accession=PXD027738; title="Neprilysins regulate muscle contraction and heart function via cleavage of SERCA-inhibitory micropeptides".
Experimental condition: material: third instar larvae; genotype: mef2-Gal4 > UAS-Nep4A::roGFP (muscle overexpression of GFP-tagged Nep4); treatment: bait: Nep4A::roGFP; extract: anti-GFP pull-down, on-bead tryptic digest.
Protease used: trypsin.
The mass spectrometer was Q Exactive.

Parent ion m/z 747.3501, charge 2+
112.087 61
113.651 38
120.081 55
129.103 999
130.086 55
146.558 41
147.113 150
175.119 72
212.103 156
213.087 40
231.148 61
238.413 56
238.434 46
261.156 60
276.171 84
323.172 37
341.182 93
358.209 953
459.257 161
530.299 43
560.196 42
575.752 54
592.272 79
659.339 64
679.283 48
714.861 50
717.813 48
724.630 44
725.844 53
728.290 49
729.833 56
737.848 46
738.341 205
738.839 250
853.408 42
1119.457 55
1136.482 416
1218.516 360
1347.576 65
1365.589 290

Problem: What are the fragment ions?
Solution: 147.113 [y1], 261.156 [y2], 358.209 [y3], 459.257 [y4], 530.299 [y5], 659.339 [y6], 1218.516 [y12], 1365.589 [y13], 276.171 [b2], 592.272 [b6], 1136.482 [b11], 1347.576 [b13], 129.103 [y1-H2O], 130.086 [y1-NH3], 341.182 [y3-NH3], 1119.457 [b11-NH3], 738.341 [precursor-H2O++], 738.839 [precursor-NH3++], 212.103 [int(PN)], 120.081 [imm F]

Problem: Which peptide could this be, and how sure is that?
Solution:
1) KFSGGDQDEATPNK (almost certain)